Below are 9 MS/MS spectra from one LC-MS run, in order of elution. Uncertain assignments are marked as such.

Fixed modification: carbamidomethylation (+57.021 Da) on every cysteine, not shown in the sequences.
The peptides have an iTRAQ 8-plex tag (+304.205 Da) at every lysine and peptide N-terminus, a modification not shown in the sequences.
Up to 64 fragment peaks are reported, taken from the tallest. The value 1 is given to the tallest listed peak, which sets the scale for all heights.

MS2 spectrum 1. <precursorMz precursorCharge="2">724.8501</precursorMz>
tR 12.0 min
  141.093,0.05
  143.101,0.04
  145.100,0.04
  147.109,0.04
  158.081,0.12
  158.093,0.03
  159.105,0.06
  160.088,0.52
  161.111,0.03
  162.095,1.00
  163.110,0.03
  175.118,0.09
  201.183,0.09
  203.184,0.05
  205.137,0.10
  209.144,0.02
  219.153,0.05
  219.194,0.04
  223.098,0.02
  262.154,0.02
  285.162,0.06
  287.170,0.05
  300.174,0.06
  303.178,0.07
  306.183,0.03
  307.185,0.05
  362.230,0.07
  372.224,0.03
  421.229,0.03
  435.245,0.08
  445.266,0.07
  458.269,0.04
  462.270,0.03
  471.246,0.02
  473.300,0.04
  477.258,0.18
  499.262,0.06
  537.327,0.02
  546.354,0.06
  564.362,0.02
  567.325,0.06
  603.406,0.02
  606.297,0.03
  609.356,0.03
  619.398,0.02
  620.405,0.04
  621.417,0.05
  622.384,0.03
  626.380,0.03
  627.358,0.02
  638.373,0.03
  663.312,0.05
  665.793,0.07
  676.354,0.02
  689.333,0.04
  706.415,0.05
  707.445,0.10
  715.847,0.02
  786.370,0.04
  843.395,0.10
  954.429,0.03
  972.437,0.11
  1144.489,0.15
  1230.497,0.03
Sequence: GDEGPP(ox)GSEGAR
Conf.: medium
Labelled peaks: y1 at 175.118, y3 at 303.178, y7 at 689.333, y8 at 786.370, y9 at 843.395, y10 at 972.437, b1 at 362.230, b2 at 477.258, b3 at 606.297, b4 at 663.312, y1-NH3 at 158.093, y10-H2O at 954.429, p-H2O^2 at 715.847

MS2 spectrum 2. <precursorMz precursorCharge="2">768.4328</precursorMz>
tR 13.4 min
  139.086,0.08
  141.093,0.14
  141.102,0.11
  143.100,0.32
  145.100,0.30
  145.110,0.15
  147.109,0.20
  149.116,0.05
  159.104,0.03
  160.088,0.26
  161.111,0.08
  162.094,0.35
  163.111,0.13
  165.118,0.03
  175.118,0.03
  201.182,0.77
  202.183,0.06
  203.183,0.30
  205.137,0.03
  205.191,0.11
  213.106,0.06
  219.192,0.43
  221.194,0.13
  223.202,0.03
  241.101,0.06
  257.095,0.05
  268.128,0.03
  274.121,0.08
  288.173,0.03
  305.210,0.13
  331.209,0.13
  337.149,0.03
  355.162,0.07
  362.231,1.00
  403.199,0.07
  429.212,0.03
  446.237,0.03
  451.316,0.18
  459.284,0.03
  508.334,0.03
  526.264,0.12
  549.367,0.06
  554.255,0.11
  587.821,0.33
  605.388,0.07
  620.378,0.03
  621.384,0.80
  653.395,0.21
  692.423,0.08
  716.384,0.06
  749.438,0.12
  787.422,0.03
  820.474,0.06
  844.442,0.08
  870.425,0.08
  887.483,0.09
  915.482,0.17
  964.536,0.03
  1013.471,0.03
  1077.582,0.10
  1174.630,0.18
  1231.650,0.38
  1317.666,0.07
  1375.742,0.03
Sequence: GPP(ox)GSAGAP(ox)GK
Conf.: fairly high
Labelled peaks: y1 at 451.316, y2 at 508.334, y3 at 621.384, y4 at 692.423, y5 at 749.438, y6 at 820.474, y8 at 964.536, y9 at 1077.582, y10 at 1174.630, y10^2 at 587.821, b1 at 362.231, b2 at 459.284, b5 at 716.384, b6 at 787.422, b7 at 844.442, b8 at 915.482, a8 at 887.483, internal-PP(ox)G at 268.128, internal-PP(ox)GS at 355.162, cleaved tag at 305.210

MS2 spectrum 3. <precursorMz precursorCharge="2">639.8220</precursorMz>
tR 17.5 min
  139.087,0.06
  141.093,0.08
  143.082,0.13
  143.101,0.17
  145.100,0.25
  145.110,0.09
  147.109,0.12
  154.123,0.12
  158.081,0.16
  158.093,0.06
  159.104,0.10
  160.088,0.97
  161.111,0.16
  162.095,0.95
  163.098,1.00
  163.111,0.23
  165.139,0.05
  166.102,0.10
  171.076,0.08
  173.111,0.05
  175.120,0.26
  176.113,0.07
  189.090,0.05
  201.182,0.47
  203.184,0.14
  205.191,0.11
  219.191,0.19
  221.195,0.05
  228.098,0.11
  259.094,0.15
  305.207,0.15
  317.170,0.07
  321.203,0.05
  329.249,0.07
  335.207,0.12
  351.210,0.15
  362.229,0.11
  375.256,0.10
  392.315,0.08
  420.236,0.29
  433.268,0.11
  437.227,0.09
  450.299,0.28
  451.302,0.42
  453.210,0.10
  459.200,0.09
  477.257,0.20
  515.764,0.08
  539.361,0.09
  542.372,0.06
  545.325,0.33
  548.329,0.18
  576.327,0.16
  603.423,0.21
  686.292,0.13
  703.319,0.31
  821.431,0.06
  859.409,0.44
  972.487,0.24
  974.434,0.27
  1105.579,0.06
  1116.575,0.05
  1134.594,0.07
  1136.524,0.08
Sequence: DGVP(ox)GGP(ox)GMR
Conf.: very low
Labelled peaks: y1 at 175.120, y7 at 703.319, y9 at 859.409, b1 at 420.236, b2 at 477.257, b3 at 576.327, y1-NH3 at 158.093, y4-NH3 at 459.200, y7-NH3 at 686.292, a3 at 548.329

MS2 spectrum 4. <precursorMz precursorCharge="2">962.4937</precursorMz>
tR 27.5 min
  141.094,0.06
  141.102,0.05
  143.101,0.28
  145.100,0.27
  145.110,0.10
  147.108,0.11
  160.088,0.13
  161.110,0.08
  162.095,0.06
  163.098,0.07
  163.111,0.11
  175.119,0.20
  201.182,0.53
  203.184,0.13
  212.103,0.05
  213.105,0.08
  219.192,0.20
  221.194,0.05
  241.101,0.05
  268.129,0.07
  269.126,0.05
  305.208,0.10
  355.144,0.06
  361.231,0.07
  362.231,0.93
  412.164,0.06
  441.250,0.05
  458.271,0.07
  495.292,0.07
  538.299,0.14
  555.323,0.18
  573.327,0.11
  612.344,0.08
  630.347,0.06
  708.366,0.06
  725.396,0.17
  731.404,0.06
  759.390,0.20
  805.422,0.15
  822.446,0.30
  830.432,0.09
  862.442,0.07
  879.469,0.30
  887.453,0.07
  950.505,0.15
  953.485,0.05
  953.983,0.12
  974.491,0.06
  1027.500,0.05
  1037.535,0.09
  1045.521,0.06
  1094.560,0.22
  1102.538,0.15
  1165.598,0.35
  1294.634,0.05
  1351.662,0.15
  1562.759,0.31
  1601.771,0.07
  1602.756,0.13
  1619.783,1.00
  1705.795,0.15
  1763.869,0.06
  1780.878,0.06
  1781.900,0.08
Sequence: GPNGEAGSAGPP(ox)GPP(ox)GLR
Conf.: medium
Labelled peaks: y1 at 175.119, y4 at 458.271, y5 at 555.323, y6 at 612.344, y7 at 725.396, y8 at 822.446, y9 at 879.469, y10 at 950.505, y11 at 1037.535, y12 at 1094.560, y13 at 1165.598, y14 at 1294.634, y15 at 1351.662, y17 at 1562.759, b1 at 362.231, b3 at 573.327, b4 at 630.347, b5 at 759.390, b6 at 830.432, b7 at 887.453, b8 at 974.491, b9 at 1045.521, b10 at 1102.538, y4-NH3 at 441.250, y5-NH3 at 538.299, y7-NH3 at 708.366, y8-NH3 at 805.422, y9-NH3 at 862.442, b9-H2O at 1027.500, p-H2O^2 at 953.485, p-NH3^2 at 953.983, internal-PN at 212.103, internal-GPP(ox) at 268.129, internal-PNG at 269.126

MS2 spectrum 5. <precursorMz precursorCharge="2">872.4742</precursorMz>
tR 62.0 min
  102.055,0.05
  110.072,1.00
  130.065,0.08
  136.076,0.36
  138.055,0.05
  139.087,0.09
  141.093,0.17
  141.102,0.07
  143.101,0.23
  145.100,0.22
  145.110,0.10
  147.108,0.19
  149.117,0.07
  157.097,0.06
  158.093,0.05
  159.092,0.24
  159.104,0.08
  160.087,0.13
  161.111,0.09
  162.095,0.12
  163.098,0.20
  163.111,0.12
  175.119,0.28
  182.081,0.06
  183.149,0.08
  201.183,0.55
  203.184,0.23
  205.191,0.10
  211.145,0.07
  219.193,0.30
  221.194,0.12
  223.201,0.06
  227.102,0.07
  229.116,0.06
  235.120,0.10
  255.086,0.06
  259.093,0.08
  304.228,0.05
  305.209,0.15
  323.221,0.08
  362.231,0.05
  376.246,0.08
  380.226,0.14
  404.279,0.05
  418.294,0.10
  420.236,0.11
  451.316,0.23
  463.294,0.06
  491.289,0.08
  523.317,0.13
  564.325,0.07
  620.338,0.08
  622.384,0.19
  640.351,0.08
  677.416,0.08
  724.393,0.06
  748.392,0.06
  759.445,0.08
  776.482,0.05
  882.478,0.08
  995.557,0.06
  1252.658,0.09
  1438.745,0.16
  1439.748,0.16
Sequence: WEQLLEASAVHR picked at isotope +1
Conf.: medium
Labelled peaks: y1 at 175.119, y6 at 640.351, y8 at 882.478, y9 at 995.557, y11 at 1252.658, b1 at 491.289, b2 at 620.338, b3 at 748.392, y1-NH3 at 158.093, a1 at 463.294, E immonium at 102.055, H immonium at 110.072, W immonium at 159.092, cleaved tag at 305.209

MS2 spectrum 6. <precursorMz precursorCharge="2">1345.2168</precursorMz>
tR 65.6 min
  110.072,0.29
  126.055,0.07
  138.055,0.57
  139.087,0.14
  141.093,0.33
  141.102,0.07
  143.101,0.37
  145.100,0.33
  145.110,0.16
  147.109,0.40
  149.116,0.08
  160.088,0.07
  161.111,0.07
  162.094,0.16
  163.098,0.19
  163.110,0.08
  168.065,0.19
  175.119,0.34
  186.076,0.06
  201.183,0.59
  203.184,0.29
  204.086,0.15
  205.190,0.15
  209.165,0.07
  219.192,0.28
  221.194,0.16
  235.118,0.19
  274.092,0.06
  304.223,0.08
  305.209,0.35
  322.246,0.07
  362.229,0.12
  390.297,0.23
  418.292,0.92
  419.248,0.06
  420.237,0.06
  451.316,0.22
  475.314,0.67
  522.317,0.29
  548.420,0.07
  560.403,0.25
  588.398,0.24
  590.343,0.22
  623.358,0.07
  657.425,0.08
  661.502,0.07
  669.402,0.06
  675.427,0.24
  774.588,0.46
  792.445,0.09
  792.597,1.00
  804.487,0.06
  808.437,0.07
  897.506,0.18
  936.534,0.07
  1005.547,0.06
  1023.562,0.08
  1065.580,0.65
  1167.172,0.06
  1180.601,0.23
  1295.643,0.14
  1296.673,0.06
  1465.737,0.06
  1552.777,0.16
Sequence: LGLSFNSISAVDN(deam)GSLANTPHLR picked at isotope +1
Conf.: fairly high
Labelled peaks: y1 at 175.119, y4 at 522.317, y5 at 623.358, y7 at 808.437, y10 at 1065.580, y11 at 1180.601, y12 at 1295.643, y14 at 1465.737, y15 at 1552.777, b1 at 418.292, b2 at 475.314, b3 at 588.398, b4 at 675.427, b6 at 936.534, b7 at 1023.562, b4-H2O at 657.425, b5-H2O at 804.487, b7-H2O at 1005.547, a1 at 390.297, a3 at 560.403, H immonium at 110.072, cleaved tag at 305.209

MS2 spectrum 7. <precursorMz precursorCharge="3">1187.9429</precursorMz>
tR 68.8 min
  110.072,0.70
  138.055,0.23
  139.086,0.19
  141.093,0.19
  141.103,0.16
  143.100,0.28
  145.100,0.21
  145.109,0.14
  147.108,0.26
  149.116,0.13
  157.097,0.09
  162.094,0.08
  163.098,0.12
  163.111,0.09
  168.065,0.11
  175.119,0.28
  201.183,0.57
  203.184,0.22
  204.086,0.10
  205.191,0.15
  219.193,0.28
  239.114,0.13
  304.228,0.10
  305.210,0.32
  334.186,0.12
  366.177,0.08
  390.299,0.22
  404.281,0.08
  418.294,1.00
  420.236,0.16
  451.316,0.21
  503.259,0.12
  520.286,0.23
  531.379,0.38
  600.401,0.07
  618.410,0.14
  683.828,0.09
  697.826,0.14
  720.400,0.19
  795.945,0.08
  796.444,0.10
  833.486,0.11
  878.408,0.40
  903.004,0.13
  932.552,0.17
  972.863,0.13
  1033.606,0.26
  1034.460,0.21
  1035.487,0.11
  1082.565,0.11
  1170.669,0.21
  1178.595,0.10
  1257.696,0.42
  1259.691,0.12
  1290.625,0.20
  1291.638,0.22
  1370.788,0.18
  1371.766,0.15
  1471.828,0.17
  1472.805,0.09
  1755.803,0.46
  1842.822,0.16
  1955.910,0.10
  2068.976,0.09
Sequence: SCRPNDVTCVFDPVHTISHTVISLPTFR picked at isotope +2
Conf.: fairly high
Labelled peaks: y1 at 175.119, y4 at 520.286, y6 at 720.400, y7 at 833.486, y8 at 932.552, y9 at 1033.606, y10 at 1170.669, y11 at 1257.696, y12 at 1370.788, y13 at 1471.828, y16^2 at 903.004, b9^2 at 697.826, b12 at 1755.803, b12^2 at 878.408, y4-NH3 at 503.259, y14-H2O^2 at 795.945, y14-NH3^2 at 796.444, internal-PVH at 334.186, H immonium at 110.072, cleaved tag at 305.210

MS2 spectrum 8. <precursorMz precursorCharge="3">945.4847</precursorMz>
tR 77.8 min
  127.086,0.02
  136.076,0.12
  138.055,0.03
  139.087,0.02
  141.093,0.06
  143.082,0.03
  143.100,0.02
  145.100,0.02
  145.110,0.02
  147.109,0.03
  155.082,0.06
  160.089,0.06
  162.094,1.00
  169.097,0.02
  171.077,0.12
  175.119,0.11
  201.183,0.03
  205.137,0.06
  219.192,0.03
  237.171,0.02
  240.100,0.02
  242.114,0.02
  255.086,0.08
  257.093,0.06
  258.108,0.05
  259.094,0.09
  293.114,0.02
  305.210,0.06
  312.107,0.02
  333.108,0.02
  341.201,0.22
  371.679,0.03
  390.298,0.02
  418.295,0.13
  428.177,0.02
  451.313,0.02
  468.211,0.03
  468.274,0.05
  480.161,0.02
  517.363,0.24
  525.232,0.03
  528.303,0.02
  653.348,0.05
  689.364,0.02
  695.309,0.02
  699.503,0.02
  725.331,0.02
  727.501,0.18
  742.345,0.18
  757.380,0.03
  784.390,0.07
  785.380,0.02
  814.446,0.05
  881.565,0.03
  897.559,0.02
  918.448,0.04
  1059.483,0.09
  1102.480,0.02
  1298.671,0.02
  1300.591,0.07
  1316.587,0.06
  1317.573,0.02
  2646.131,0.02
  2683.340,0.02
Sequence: IVPLP(ox)GPP(ox)GAEGLPGSP(ox)GFP(ox)GPQGDR
Conf.: very low
Next best: IVPLPGPP(ox)GAEGLP(ox)GSP(ox)GFP(ox)GPQGDR (very low); IVPLP(ox)GPPGAEGLP(ox)GSP(ox)GFP(ox)GPQGDR (very low)
Labelled peaks for the leading candidate: y1 at 175.119, y7 at 742.345, y7^2 at 371.679, y10 at 1059.483, y13 at 1300.591, b1 at 418.295, b2 at 517.363, b4 at 727.501, b6 at 897.559, a1 at 390.298, a4 at 699.503, internal-GAE-H2O at 240.100, internal-P(ox)GA at 242.114, internal-GAE at 258.108, internal-P(ox)GAEG at 428.177, internal-PP(ox)GAE at 468.211, internal-PP(ox)GAEG at 525.232, cleaved tag at 305.210

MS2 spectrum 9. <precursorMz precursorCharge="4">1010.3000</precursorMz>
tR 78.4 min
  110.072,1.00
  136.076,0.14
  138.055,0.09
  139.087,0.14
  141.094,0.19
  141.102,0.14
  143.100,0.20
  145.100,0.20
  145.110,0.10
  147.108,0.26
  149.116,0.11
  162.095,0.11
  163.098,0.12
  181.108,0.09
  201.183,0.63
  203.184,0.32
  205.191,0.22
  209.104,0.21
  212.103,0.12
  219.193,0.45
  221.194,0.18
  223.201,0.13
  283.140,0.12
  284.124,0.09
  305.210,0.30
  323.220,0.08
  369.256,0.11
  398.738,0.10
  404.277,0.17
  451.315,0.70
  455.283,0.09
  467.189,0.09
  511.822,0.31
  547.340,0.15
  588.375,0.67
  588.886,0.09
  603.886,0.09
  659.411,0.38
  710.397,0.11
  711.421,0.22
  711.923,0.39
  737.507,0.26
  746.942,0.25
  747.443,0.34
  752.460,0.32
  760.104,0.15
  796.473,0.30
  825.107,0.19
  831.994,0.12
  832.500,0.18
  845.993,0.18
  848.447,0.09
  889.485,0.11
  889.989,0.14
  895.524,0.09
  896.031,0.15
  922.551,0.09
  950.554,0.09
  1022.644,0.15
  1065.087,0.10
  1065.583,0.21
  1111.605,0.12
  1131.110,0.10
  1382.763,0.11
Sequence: KVADALTN(deam)AVAHVDDMPNALSALSDLHAHK
Conf.: fairly high
Labelled peaks: y1 at 451.315, y2 at 588.375, y3 at 659.411, y4 at 796.473, y4^2 at 398.738, y5^2 at 455.283, y7 at 1111.605, y10 at 1382.763, y14^2 at 889.485, b1 at 737.507, b1^2 at 369.256, b4 at 1022.644, b4^2 at 511.822, b5^2 at 547.340, b6^2 at 603.886, b8^2 at 711.923, b9^2 at 747.443, b11^2 at 832.500, b13^2 at 950.554, b15^2 at 1065.583, b16^2 at 1131.110, b19^3 at 848.447, internal-AH-CO at 181.108, internal-AH at 209.104, internal-PN at 212.103, internal-PNA at 283.140, internal-HVDD at 467.189, H immonium at 110.072, cleaved tag at 305.210, y14^2 13C at 889.989

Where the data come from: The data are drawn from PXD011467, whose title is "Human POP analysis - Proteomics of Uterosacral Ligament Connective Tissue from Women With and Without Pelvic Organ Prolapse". The sample is from Homo sapiens. The sample: material: uterosacral ligament connective tissue. Proteins were cut into peptides with trypsin. MS/MS acquired on Q Exactive.